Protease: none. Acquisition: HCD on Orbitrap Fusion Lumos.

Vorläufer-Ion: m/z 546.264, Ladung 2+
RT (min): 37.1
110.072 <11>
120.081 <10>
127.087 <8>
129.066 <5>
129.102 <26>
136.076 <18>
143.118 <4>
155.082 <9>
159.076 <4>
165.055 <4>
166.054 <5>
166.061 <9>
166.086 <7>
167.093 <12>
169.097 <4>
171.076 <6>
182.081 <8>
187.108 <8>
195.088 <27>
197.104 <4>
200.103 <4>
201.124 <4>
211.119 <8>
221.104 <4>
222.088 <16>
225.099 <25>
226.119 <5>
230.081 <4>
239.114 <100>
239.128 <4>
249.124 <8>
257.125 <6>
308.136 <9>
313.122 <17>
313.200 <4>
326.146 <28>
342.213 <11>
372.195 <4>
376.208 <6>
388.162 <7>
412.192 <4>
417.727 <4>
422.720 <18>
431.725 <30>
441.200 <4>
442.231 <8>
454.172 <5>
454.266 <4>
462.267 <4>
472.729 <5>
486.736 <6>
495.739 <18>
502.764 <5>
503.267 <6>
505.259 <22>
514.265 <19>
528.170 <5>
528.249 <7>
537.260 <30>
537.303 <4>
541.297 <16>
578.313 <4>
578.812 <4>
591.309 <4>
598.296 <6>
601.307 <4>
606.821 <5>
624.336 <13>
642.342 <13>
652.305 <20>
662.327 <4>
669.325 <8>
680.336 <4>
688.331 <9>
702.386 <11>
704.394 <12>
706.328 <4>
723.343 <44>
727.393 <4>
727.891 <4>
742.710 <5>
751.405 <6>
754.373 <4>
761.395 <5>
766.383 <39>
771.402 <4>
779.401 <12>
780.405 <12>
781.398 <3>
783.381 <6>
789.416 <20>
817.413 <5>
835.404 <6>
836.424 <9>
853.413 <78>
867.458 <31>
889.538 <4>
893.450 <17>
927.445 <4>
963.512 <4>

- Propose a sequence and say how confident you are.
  {"THSPKEVM[+15.9949]F": "confident"}

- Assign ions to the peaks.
  166.086 = y(1); 313.122 = y(2); 412.192 = y(3); 669.325 = y(5); 766.383 = y(6); 853.413 = y(7); 495.739 = y(8)^2; 239.114 = b(2); 326.146 = b(3); 680.336 = b(6); 779.401 = b(7); 249.124 = y(2)-64; 652.305 = y(5)-17; 702.386 = y(6)-64; 789.416 = y(7)-64; 835.404 = y(7)-18; 486.736 = y(8)-18^2; 221.104 = b(2)-18; 308.136 = b(3)-18; 662.327 = b(6)-18; 761.395 = b(7)-18; 211.119 = a(2); 751.405 = a(7); 514.265 = precursor-64^2; 537.260 = precursor-18^2; 442.231 = internal SPKE; 454.266 = internal PKEV; 110.072 = immonium H; 120.081 = immonium F

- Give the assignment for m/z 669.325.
  What appears at m/z 669.325 is y(5), namely the last 5 residues (KEVMF), charge 1+.

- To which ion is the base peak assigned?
  Assignment for m/z 239.114: b(2), i.e. the first 2 residues (TH), charge 1+.